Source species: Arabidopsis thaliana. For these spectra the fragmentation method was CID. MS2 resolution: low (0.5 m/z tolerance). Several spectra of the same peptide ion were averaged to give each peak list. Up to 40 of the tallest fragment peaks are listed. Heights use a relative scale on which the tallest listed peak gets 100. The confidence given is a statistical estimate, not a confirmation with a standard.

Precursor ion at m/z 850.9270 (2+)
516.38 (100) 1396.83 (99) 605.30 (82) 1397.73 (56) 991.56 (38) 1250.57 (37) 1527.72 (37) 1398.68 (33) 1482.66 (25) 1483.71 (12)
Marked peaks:
516.38  y4
991.56  y8
Putative peptide: (itraq8)-FEELC(cam)SDLLDR (low)